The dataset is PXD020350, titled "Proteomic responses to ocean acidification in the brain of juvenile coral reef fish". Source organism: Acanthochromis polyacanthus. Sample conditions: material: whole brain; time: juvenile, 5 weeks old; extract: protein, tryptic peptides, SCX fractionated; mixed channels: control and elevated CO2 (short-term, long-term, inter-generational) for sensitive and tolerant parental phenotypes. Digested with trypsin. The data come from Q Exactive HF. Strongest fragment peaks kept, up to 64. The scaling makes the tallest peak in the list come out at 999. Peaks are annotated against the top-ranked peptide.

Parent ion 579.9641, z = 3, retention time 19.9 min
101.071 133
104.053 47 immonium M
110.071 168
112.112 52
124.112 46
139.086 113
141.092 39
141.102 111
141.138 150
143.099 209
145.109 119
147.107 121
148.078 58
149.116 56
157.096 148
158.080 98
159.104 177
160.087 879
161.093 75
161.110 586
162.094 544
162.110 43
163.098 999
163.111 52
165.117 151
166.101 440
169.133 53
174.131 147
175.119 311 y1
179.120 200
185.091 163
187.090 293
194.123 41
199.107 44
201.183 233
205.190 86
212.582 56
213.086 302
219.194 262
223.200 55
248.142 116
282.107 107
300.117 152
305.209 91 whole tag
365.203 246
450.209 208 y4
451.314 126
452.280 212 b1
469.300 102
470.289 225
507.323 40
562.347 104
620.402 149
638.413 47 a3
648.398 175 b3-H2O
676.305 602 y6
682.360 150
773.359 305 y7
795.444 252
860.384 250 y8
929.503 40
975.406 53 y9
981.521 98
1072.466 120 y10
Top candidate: (itraq8)-FTLPDSPPESMGR [near certain]
Modifications: an iTRAQ 8-plex tag on the N-terminus | Monoisotopic mass: 1736.8710 Da | Precursor error: -0.3 ppm | Intensity explained: 20% | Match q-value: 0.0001 | Neutral mass: 1736.870 Da | Order taken from the database: T2-L3, P8-E9, S10-G12